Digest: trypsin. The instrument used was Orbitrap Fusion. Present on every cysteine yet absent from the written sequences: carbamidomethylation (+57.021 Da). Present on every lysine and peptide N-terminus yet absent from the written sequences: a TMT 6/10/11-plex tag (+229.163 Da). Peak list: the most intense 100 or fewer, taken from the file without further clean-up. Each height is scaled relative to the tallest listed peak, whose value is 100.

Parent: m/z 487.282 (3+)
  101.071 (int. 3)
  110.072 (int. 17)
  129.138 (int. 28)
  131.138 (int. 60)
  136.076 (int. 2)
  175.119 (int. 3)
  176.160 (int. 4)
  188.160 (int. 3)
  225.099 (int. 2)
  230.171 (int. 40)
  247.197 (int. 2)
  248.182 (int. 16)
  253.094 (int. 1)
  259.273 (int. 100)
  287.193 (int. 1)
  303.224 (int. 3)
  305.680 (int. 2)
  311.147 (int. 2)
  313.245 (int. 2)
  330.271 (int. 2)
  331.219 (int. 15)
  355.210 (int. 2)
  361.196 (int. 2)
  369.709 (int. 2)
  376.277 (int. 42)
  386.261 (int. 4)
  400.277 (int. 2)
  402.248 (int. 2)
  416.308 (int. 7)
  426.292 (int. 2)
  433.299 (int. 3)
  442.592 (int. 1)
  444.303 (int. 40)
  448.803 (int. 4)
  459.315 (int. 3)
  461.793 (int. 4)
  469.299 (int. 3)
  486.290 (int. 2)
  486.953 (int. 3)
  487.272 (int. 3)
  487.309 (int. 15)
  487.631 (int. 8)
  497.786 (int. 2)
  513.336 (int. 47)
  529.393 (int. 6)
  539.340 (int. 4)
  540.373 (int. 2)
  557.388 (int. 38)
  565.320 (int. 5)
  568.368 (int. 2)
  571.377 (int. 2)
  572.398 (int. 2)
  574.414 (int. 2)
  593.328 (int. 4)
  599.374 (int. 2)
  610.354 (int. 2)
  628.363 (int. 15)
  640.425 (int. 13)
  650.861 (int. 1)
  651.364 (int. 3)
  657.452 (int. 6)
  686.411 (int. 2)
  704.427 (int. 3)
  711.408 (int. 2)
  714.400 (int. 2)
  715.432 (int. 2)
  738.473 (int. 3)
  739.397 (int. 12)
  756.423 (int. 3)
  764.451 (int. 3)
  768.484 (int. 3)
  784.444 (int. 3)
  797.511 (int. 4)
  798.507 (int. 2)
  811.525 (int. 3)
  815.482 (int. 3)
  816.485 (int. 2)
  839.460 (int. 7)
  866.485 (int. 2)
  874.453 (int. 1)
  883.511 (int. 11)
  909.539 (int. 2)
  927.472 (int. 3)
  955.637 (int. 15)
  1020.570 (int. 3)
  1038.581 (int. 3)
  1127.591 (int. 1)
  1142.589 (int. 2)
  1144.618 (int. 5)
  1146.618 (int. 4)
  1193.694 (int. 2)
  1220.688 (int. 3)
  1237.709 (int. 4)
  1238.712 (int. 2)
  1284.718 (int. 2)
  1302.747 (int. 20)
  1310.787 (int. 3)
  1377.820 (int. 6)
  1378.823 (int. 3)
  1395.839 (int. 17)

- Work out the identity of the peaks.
  376.277 is y1, 513.336 is y2, 628.363 is y3, 756.423 is y4, 565.320 is y7²⁺, 331.219 is b1, 444.303 is b2, 557.388 is b3, 704.427 is b4, 610.354 is y3-H2O, 305.680 is y3-H2O²⁺, 739.397 is y4-NH3, 369.709 is y4-H2O²⁺, 839.460 is y5-CH4SO, 426.292 is b2-H2O, 640.425 is b4-CH4SO, 686.411 is b4-H2O, 768.484 is b5-CH4SO, 883.511 is b6-CH4SO, 1020.570 is b7-CH4SO, 303.224 is a1, 416.308 is a2, 529.393 is a3, 101.071 is Q immonium, 110.072 is H immonium, 230.171 is cleaved tag, 129.138 is reporter ion, 131.138 is reporter ion

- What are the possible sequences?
  TLLM[+15.9949]QDHK
Chance of being right: 99%